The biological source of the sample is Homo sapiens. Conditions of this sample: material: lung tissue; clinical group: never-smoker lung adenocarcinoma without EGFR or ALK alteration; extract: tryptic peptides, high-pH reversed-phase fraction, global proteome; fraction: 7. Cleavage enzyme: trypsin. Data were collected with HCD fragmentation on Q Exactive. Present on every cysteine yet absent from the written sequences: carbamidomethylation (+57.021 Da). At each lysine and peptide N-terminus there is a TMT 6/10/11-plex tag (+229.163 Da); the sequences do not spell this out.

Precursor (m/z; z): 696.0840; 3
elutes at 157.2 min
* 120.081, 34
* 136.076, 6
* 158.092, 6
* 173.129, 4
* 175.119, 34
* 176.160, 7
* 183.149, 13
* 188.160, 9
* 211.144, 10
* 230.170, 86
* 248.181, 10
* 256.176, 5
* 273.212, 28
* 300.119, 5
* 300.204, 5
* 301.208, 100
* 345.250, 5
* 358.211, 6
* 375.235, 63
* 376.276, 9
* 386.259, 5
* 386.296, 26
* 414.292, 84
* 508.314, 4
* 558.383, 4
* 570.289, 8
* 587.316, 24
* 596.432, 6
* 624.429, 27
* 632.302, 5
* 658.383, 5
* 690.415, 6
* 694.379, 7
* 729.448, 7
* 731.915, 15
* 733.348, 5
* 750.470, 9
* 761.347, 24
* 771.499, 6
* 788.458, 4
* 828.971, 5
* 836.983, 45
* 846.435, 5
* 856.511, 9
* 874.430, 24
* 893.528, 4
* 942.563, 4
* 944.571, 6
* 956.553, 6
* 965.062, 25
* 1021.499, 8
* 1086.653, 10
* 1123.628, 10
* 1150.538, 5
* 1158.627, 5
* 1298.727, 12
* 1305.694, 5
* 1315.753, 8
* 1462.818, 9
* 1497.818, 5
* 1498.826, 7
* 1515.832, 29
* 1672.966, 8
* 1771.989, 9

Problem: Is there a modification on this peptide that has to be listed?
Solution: Nope.

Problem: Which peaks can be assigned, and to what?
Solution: {"y(1)": 175.119, "y(3)": 375.235, "y(5)": 587.316, "y(6)": 944.571, "y(10)": 1315.753, "y(10)++": 658.383, "y(11)": 1462.818, "y(11)++": 731.915, "y(12)++": 788.458, "y(13)": 1672.966, "y(13)++": 836.983, "y(14)++": 893.528, "b(1)": 301.208, "b(2)": 414.292, "b(4)": 624.429, "b(5)": 771.499, "b(7)": 942.563, "b(10)++": 750.470, "b(12)++": 856.511, "y(1)-NH3": 158.092, "y(3)-NH3": 358.211, "y(5)-NH3": 570.289, "y(10)-NH3": 1298.727, "a(1)": 273.212, "a(2)": 386.296, "a(4)": 596.432, "parent-NH3+++": 690.415, "int IP-CO": 183.149, "int IP": 211.144, "int PDS": 300.119, "int SLK": 558.383, "Imm-F": 120.081, "tag ion": 230.170}

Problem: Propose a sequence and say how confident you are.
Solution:
* AIPLFGNSLKPDSLR, 99%

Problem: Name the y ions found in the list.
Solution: y1, y3, y5, y6, y10, y11, y12, y13 and y14.